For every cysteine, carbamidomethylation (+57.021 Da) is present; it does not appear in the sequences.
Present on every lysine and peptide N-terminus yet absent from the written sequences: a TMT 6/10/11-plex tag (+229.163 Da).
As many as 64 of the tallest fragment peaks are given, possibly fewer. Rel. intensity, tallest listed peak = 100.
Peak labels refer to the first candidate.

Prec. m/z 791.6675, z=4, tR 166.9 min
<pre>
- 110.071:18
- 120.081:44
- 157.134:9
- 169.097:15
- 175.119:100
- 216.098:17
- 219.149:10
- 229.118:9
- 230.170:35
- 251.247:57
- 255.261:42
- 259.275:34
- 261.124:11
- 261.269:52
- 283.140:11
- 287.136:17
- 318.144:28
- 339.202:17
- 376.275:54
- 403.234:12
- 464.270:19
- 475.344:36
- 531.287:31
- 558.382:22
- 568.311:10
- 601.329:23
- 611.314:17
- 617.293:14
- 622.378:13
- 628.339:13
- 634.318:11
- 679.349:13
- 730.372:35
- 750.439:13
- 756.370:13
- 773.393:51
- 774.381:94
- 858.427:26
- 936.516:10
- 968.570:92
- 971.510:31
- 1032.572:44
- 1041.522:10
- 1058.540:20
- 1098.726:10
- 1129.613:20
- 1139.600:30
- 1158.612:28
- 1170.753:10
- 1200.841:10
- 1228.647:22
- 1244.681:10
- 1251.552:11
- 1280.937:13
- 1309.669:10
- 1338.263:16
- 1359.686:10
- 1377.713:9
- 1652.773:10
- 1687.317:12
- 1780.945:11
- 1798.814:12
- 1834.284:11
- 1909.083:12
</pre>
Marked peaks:
| m/z | ion |
|---|---|
| 376.275 | y1 |
| 475.344 | y2 |
| 622.378 | y3 |
| 750.439 | y4 |
| 1032.572 | y7 |
| 464.270 | b2 |
| 601.329 | b3 |
| 730.372 | b4 |
| 858.427 | b5 |
| 971.510 | b6 |
| 1058.540 | b7 |
| 1228.647 | b9 |
| 679.349 | b10 2+ |
| 558.382 | y3-CH4SO |
| 968.570 | y7-CH4SO |
| 1244.681 | y9-CH4SO |
| 1041.522 | b7-NH3 |
| 1139.600 | b8-H2O |
| 283.140 | internal-PAN |
| 287.136 | internal-TNA |
| 110.071 | imm. H |
| 120.081 | imm. F |
| 230.170 | intact tag |
Possible identities:
1. AYHEQLSVAEITNAVFEPANQM[Oxidation]VK | 99%
Molecular formula: C135[13C]8H225N33[15N]2O43S
Theoretical neutral mass: 3162.6425 Da
Precursor error: -0.5 ppm
Bond coverage: 13 of 23
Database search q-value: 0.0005
Precursor neutral mass: 3162.641 Da

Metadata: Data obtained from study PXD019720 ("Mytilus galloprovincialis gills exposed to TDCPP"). Taxonomy: Mytilus galloprovincialis. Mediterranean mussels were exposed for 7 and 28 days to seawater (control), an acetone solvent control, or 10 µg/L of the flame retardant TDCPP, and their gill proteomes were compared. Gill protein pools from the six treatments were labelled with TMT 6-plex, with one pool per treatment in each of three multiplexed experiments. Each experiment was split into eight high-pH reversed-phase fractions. The sample: run type: fraction series; material: gills; mixed conditions: control, solvent control (acetone) and TDCPP 10 µg/L at 7 and 28 days; extract: high pH reversed-phase peptide fraction; fraction: fraction 5. The protein sample was treated with trypsin for digestion. The experiment used LTQ Orbitrap Elite as its mass spectrometer.